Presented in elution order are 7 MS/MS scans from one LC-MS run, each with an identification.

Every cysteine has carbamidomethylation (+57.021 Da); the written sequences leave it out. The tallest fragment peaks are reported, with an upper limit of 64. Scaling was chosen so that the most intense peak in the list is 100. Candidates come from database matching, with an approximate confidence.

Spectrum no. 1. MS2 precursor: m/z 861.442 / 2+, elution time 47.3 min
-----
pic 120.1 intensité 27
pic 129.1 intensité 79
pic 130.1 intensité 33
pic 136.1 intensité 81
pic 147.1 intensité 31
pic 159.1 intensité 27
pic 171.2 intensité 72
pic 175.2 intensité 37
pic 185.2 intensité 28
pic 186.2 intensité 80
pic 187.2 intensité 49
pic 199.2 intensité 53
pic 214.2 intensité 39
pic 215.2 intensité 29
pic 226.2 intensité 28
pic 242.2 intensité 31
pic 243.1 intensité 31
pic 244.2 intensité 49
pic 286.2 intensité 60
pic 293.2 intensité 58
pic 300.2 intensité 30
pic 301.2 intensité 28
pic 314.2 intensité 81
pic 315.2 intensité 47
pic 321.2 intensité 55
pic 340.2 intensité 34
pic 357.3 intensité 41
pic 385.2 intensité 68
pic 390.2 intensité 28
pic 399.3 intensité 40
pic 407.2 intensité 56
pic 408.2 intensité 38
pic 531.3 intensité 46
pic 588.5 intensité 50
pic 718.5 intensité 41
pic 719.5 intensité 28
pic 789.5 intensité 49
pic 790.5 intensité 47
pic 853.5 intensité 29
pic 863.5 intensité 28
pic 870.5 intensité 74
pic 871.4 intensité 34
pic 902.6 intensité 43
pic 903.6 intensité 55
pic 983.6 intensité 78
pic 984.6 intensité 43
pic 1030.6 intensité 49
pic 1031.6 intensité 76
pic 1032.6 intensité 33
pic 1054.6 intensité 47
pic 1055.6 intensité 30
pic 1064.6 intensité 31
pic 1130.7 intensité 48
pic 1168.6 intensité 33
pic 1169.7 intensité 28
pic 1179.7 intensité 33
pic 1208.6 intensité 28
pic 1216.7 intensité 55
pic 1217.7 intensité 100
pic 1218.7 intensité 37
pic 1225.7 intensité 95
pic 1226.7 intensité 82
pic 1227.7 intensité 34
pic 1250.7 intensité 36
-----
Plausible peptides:
- YENVSVQLASLQSQR (confidence 0.90)
Ions assigned: 175.2 -> y1, 390.2 -> y3, 718.5 -> y6, 789.5 -> y7, 902.6 -> y8, 1030.6 -> y9, 1216.7 -> y11, 293.2 -> b2, 407.2 -> b3

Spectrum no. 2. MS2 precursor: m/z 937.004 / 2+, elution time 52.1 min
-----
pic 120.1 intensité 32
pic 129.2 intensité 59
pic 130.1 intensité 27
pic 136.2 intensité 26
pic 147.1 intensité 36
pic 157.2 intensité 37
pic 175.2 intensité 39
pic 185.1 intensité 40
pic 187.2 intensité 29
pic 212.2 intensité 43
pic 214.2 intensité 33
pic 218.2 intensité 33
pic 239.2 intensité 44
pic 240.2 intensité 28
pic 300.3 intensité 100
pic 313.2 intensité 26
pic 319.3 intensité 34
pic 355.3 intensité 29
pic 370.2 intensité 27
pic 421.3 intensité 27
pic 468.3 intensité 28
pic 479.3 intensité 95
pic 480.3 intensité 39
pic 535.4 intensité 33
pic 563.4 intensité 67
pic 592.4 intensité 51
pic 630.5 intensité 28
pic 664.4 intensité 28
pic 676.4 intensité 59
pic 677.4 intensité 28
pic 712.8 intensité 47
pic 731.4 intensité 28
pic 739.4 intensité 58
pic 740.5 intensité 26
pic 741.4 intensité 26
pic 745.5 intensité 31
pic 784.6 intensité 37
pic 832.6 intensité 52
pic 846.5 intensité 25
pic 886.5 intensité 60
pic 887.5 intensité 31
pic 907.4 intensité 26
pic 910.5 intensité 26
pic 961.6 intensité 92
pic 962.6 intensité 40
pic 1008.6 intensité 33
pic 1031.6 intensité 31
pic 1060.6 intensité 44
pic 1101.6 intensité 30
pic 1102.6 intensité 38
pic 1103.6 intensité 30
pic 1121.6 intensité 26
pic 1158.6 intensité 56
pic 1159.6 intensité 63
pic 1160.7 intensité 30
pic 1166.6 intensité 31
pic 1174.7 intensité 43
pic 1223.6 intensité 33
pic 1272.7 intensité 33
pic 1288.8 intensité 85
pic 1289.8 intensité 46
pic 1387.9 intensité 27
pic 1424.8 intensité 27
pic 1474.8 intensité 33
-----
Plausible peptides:
- AIDVSVNNVETTQTIIR (confidence 0.99)
Ions assigned: 175.2 -> y1, 630.5 -> y5, 731.4 -> y6, 832.6 -> y7, 961.6 -> y8, 1060.6 -> y9, 1174.7 -> y10, 1288.8 -> y11, 1387.9 -> y12, 1474.8 -> y13, 185.1 -> b2, 300.3 -> b3, 468.3 -> b5-H2O, 157.2 -> a2, 962.6 -> y8 iso1, 1289.8 -> y11 iso1

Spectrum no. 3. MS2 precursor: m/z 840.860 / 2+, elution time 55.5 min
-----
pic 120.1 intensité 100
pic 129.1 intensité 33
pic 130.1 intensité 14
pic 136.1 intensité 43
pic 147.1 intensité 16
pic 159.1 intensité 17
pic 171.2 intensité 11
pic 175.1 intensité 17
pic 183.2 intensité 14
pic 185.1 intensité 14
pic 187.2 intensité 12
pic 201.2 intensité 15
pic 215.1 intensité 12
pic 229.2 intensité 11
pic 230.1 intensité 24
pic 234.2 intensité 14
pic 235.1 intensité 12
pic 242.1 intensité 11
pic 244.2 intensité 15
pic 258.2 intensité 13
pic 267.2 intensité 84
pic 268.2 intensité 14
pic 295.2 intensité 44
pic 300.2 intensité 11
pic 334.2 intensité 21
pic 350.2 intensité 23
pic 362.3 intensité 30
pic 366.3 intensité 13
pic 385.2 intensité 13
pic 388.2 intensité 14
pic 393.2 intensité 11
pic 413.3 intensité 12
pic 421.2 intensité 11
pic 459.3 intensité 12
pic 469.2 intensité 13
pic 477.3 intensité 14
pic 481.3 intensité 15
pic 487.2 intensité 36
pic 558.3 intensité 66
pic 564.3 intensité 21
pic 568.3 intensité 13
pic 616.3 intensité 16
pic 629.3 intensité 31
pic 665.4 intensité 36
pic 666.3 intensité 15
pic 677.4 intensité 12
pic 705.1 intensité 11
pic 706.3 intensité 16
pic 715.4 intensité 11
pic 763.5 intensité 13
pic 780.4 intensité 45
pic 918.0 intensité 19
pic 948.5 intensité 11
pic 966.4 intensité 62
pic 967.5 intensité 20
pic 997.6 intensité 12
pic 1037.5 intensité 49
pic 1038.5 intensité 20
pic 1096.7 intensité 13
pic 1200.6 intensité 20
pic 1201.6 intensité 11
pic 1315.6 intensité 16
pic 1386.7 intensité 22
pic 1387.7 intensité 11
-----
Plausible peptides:
- FFADYAWDTSDGASK (confidence 0.99)
Ions assigned: 147.1 -> y1, 234.2 -> y2, 362.3 -> y4, 477.3 -> y5, 564.3 -> y6, 665.4 -> y7, 780.4 -> y8, 966.4 -> y9, 1037.5 -> y10, 1200.6 -> y11, 1315.6 -> y12, 1386.7 -> y13, 295.2 -> b2, 366.3 -> b3, 481.3 -> b4, 715.4 -> b6, 129.1 -> y1-H2O, 459.3 -> y5-H2O, 267.2 -> a2, 616.3 -> a5, 136.1 -> imm. Y, 159.1 -> imm. W, 666.3 -> y7 iso1, 967.5 -> y9 iso1, 1038.5 -> y10 iso1, 1201.6 -> y11 iso1, 1387.7 -> y13 iso1

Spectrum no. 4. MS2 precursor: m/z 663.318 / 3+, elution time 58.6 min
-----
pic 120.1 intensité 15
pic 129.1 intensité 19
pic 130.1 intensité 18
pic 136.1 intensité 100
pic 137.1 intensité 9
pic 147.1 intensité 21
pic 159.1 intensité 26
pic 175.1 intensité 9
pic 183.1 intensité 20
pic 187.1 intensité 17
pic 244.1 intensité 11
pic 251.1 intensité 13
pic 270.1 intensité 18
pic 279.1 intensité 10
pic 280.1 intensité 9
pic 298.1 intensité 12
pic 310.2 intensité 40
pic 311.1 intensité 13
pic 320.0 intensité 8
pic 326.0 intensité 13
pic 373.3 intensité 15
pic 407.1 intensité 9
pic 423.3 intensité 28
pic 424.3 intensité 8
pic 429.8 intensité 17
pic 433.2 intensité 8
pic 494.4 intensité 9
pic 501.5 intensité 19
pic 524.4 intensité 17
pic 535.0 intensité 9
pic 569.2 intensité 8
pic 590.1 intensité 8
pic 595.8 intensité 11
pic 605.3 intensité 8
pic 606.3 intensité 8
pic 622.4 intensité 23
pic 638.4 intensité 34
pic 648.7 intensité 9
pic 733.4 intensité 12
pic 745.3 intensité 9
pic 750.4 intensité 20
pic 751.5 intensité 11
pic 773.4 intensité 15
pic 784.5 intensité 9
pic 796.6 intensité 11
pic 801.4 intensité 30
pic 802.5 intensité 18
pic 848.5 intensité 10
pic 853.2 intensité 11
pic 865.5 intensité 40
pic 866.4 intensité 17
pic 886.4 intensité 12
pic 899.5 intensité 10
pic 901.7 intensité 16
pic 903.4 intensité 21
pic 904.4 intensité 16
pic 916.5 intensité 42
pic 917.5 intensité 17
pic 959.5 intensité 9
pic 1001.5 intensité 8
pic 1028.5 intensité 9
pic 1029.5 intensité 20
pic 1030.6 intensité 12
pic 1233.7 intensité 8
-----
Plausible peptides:
- DAPIDKDGFLDYNTFTR (confidence 0.99)
Ions assigned: 175.1 -> y1, 423.3 -> y3, 524.4 -> y4, 638.4 -> y5, 320.0 -> y5(2+), 801.4 -> y6, 916.5 -> y7, 1029.5 -> y8, 1233.7 -> y10, 796.6 -> y13(2+), 853.2 -> y14(2+), 901.7 -> y15(2+), 187.1 -> b2, 959.5 -> b9, 899.5 -> y7-NH3, 622.4 -> b6-H2O, 159.1 -> a2, 120.1 -> imm. F, 136.1 -> imm. Y, 424.3 -> y3 iso1, 802.5 -> y6 iso1, 917.5 -> y7 iso1, 1030.6 -> y8 iso1

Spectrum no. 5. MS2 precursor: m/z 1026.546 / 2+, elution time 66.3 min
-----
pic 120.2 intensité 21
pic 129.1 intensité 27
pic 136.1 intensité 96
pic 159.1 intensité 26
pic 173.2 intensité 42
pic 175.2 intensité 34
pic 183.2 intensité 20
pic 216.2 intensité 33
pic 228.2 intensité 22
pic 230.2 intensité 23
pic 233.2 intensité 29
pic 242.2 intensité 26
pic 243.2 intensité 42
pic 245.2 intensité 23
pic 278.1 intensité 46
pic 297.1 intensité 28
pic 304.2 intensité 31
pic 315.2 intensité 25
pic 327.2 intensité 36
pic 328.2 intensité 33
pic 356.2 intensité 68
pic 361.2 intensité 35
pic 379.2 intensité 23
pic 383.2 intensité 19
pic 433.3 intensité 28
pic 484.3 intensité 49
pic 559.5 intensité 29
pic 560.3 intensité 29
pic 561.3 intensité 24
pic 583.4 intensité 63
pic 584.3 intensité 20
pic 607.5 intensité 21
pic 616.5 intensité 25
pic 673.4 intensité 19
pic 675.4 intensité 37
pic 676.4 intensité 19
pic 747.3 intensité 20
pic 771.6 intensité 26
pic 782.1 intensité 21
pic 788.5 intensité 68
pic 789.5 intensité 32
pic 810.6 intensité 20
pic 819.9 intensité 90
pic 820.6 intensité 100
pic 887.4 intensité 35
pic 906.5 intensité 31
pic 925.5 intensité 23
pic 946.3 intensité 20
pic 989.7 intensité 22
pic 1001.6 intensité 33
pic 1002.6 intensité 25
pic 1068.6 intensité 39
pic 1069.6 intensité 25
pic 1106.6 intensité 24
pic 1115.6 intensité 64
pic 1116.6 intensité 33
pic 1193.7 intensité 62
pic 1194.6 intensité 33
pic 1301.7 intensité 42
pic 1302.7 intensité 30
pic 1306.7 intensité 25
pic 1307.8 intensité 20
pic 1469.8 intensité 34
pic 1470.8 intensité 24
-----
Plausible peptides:
- (+42.01)-AEIQVYISSISSSQEIKK (confidence 0.99)
Ions assigned: 906.5 -> y8, 1106.6 -> y10, 1193.7 -> y11, 1306.7 -> y12, 1469.8 -> y13, 243.2 -> b2, 356.2 -> b3, 484.3 -> b4, 583.4 -> b5, 129.1 -> y1-H2O, 136.1 -> imm. Y, 584.3 -> b5 iso1, 1194.6 -> y11 iso1, 1307.8 -> y12 iso1, 1470.8 -> y13 iso1

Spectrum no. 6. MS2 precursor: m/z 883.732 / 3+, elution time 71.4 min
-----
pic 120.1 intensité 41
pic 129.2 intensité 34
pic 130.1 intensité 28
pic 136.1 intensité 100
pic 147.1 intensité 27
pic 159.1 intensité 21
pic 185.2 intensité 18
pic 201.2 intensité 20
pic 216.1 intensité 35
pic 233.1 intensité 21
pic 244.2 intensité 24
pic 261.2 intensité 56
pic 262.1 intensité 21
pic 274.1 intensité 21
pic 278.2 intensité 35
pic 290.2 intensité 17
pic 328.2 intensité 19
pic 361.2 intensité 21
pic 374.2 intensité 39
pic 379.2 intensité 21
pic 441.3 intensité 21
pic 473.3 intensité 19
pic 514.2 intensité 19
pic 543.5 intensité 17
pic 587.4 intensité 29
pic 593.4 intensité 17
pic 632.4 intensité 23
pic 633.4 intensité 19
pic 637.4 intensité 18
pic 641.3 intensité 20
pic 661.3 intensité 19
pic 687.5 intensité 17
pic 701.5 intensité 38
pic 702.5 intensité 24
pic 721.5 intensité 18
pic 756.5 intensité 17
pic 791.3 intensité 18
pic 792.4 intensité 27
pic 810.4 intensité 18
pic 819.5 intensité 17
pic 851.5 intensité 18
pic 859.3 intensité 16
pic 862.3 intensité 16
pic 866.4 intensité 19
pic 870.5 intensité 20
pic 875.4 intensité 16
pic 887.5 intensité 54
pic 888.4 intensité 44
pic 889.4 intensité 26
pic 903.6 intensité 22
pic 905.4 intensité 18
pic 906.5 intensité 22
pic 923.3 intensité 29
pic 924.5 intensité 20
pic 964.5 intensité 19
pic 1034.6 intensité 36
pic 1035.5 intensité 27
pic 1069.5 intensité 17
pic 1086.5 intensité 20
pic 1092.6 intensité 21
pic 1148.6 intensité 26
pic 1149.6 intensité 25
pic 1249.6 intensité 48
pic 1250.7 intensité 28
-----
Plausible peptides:
- YNTADEDNYSQVTNFWNNVLNK (confidence 0.99)
Ions assigned: 147.1 -> y1, 261.2 -> y2, 374.2 -> y3, 473.3 -> y4, 587.4 -> y5, 701.5 -> y6, 887.5 -> y7, 1034.6 -> y8, 1148.6 -> y9, 1249.6 -> y10, 278.2 -> b2, 379.2 -> b3, 923.3 -> b8, 1086.5 -> b9, 129.2 -> y1-H2O, 244.2 -> y2-NH3, 870.5 -> y7-NH3, 361.2 -> b3-H2O, 791.3 -> b7-H2O, 905.4 -> b8-H2O, 120.1 -> imm. F, 136.1 -> imm. Y, 159.1 -> imm. W, 924.5 -> b8 iso1, 1035.5 -> y8 iso1, 1250.7 -> y10 iso1

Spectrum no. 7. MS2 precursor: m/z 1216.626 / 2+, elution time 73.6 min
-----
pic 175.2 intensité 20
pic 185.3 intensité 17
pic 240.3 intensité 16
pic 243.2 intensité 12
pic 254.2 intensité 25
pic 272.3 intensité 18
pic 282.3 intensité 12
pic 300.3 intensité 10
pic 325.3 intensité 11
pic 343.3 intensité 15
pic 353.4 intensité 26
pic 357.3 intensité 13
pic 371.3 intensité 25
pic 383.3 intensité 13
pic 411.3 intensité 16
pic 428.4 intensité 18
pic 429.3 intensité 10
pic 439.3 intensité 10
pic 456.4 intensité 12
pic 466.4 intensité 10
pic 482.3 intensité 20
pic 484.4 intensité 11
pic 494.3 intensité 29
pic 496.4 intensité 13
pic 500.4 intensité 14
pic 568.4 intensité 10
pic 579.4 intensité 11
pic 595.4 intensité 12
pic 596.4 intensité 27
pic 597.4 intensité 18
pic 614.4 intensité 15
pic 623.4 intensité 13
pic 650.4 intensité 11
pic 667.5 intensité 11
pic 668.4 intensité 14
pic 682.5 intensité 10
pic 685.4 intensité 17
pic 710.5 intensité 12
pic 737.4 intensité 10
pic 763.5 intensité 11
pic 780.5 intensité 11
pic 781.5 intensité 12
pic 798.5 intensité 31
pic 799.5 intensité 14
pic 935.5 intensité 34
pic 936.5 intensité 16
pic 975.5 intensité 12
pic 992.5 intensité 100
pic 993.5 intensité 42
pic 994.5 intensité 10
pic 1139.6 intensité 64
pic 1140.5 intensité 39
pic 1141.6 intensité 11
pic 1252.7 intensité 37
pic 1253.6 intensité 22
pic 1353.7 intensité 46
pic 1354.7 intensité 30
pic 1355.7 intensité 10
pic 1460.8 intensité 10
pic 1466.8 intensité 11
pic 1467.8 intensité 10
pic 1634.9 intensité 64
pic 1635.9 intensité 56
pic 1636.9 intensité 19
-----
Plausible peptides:
- IASVLENAPALTLFGPTNEGFDR (confidence 0.99)
Ions assigned: 175.2 -> y1, 494.3 -> y4, 623.4 -> y5, 737.4 -> y6, 935.5 -> y8, 992.5 -> y9, 1139.6 -> y10, 1252.7 -> y11, 1353.7 -> y12, 1466.8 -> y13, 1634.9 -> y15, 185.3 -> b2, 272.3 -> b3, 371.3 -> b4, 484.4 -> b5, 798.5 -> b8, 975.5 -> y9-NH3, 254.2 -> b3-H2O, 353.4 -> b4-H2O, 466.4 -> b5-H2O, 595.4 -> b6-H2O, 596.4 -> b6-NH3, 710.5 -> b7-NH3, 780.5 -> b8-H2O, 781.5 -> b8-NH3, 343.3 -> a4, 456.4 -> a5, 799.5 -> b8 iso1, 936.5 -> y8 iso1, 993.5 -> y9 iso1, 1140.5 -> y10 iso1, 1253.6 -> y11 iso1, 1354.7 -> y12 iso1, 1467.8 -> y13 iso1, 1635.9 -> y15 iso1

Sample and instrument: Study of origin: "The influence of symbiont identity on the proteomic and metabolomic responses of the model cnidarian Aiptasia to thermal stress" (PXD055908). Species of origin: Exaiptasia diaphana. Recorded for this sample: material: host tissue fraction (symbionts removed). Enzyme: trypsin. Spectra were recorded on Orbitrap Fusion Lumos using HCD fragmentation. MS2 resolution: low (0.5 m/z tolerance).